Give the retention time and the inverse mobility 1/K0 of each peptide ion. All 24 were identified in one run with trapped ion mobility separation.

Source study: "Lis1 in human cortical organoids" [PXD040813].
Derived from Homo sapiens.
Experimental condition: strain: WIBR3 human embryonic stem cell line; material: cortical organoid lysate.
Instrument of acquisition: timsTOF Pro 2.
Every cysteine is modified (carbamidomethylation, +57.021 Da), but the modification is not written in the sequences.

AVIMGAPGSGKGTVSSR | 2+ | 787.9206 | 19.5 min | 1.053
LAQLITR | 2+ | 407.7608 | 22.4 min | 0.737
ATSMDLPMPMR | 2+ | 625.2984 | 51.4 min | 0.866
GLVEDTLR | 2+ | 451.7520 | 31.7 min | 0.796
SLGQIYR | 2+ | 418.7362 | 21.4 min | 0.748
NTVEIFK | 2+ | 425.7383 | 28.5 min | 0.775
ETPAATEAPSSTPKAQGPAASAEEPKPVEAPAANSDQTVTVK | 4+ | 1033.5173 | 37.6 min | 0.988
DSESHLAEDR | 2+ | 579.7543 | 5.7 min | 0.847
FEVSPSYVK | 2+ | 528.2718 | 34.9 min | 0.836
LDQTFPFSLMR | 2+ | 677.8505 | 72.5 min | 0.918
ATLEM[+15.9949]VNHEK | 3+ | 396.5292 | 7.3 min | 0.681
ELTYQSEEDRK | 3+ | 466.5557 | 10.3 min | 0.738
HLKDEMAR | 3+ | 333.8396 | 3.3 min | 0.678
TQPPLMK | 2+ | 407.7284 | 15.1 min | 0.781
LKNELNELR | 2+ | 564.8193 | 21.6 min | 0.878
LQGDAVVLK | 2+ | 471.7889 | 26.3 min | 0.782
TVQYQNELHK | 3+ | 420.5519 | 12.8 min | 0.685
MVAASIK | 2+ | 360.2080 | 12.7 min | 0.685
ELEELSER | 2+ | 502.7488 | 19.5 min | 0.805
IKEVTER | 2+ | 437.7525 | 3.4 min | 0.775
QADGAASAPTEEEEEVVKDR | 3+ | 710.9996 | 30.3 min | 0.907
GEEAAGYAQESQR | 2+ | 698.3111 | 10.8 min | 0.887
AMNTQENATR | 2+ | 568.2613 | 4.0 min | 0.828
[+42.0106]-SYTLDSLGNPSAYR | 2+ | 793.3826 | 62.1 min | 1.016